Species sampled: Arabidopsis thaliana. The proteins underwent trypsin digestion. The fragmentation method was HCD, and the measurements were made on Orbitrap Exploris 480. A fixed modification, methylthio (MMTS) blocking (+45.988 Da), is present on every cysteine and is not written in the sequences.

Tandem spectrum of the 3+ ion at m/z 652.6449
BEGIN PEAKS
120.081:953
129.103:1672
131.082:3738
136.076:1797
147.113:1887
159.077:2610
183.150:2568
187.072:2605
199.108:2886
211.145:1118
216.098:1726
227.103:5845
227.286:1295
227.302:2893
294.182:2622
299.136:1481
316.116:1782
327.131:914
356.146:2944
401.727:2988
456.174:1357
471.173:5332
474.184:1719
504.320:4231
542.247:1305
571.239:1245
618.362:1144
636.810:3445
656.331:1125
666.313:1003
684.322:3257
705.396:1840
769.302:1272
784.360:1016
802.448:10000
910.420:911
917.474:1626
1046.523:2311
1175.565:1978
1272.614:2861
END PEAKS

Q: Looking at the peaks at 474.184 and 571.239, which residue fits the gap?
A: The distance between the peaks is 97.055, which fits the residue mass of proline (P), 97.053.

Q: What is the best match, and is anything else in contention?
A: SAGEEPLPEEDPSNPIFK, 0.99

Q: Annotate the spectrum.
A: 147.113 (y1 +K) | 294.182 (y2 +F) | 504.320 (y4 +PI) | 618.362 (y5 +N) | 705.396 (y6 +S) | 802.448 (y7 +P) | 401.727 (y7++) | 917.474 (y8 +D) | 1046.523 (y9 +E) | 1175.565 (y10 +E) | 1272.614 (y11 +P) | 636.810 (y11++) | 159.077 (b2 +SA) | 216.098 (b3 +G) | 474.184 (b5 +EE) | 571.239 (b6 +P) | 684.322 (b7 +L) | 910.420 (b9 +PE) | 129.103 (y1-H2O) | 327.131 (b4-H2O) | 456.174 (b5-H2O) | 666.313 (b7-H2O) | 131.082 (a2) | 656.331 (a7) | 183.150 (internal PL-CO) | 187.072 (internal GE) | 199.108 (internal EP-CO) | 211.145 (internal PL) | 227.103 (internal EP) | 299.136 (internal PSN) | 316.116 (internal GEE) | 356.146 (internal EEP) | 471.173 (internal PEED) | 120.081 (imm. F)

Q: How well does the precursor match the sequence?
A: -1.6 ppm, based on a calculated m/z of 652.6459.

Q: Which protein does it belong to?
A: Eukaryotic translation initiation factor 3 subunit H (TIF3H1, Q9C5Z2), residues 276 to 293; number of other genes with the same peptide: 1.